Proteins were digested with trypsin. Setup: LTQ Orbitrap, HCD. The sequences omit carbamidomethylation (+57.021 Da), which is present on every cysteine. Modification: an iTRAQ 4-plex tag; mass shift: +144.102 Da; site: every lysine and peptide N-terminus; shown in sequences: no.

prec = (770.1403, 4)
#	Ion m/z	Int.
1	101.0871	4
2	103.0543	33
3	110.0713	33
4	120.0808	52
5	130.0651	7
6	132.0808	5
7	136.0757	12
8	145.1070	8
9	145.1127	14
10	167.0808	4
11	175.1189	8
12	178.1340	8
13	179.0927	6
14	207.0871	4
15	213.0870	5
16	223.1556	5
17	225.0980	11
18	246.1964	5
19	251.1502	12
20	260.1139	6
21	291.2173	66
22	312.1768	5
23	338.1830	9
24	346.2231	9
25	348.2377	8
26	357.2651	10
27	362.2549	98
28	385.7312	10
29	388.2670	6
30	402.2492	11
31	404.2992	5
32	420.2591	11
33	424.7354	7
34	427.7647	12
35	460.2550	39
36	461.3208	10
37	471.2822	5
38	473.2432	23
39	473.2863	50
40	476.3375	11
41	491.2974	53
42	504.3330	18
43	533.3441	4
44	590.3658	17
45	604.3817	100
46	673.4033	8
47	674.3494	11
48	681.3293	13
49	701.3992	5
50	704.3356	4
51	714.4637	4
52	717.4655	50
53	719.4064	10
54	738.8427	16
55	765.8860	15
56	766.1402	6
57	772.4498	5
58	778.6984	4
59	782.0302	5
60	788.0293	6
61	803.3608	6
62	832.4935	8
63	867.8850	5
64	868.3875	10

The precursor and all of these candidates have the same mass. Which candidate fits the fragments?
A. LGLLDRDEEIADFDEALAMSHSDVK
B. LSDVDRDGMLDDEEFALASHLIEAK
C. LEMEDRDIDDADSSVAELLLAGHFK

LSDVDRDGMLDDEEFALASHLIEAK, option B. Matched b and y fragment ions: 1 for A, 14 for B and 1 for C.

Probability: 0.99
Peak annotations: 110.0713 Imm-H, 120.0808 Imm-F, 207.0871 int(SH-18), 223.1556 int(HL-28), 225.0980 int(SH), 251.1502 int(HL), 291.2173 y1, 338.1830 int(SHL), 362.2549 y2, 427.7647 y6^2+, 460.2550 b3, 471.2822 y7^2+, 473.2432 b7^2+, 473.2863 y3-18, 491.2974 y3, 604.3817 y4, 674.3494 b5, 681.3293 b11^2+, 717.4655 y5, 738.8427 b12^2+, 765.8860 p-17^4+, 766.1402 p-17^4+ iso1, 803.3608 b13^2+, 867.8850 b14^2+, 868.3875 b14^2+ iso1